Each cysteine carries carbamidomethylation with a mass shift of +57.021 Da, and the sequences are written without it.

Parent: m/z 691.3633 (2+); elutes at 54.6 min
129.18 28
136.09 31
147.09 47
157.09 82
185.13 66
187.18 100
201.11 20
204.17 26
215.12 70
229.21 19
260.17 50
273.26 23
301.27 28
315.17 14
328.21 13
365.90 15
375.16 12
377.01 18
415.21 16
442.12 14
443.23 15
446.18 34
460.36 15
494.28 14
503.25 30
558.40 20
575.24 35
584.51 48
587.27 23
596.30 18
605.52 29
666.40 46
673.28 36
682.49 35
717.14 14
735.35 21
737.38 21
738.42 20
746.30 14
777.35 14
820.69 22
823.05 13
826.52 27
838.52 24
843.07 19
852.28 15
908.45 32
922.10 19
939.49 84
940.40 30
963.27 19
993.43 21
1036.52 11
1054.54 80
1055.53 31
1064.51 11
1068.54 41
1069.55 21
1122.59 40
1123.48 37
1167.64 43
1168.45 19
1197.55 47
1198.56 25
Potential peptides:
1. DVIDTTAYKDIK (confidence 99%)
Mods: none
Calculated monoisotopic mass: 1380.7137 Da
Precursor error: -1.2 ppm
Share of listed intensity explained: 48%
Protein: Apolipoprotein B-100 (apoba, A0A8N7T7N7)
Protein positions: 2449-2460
Protein's organism: Danio rerio
Measured neutral mass: 1380.712 Da
Residues whose order the peaks leave open: D1-V2
Peak identities: y1-H2O 129.18, immonium Y 136.09, y1 147.09, a2 187.18, b2 215.12, y2 260.17, b3 328.21, y3 375.16, a4 415.21, b4 443.23, y4 503.25, y10++ 584.51, y5 666.40, precursor-H2O++ 682.49, y6 737.38, y7 838.52, y8 939.49, y8 iso1 940.40, y9-H2O 1036.52, y9 1054.54, y9 iso1 1055.53, b10 1122.59, y10 1167.64, y10 iso1 1168.45

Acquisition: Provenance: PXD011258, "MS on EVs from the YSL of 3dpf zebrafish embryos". The sample material stems from Danio rerio. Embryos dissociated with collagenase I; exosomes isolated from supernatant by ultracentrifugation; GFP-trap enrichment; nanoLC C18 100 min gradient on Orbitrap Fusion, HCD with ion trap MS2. Recorded for this sample: material: extracellular vesicles. Digest: trypsin. The instrument in this experiment was LTQ Orbitrap; ions were fragmented by HCD. Fragments were measured at unit resolution, so match them within 0.5 m/z.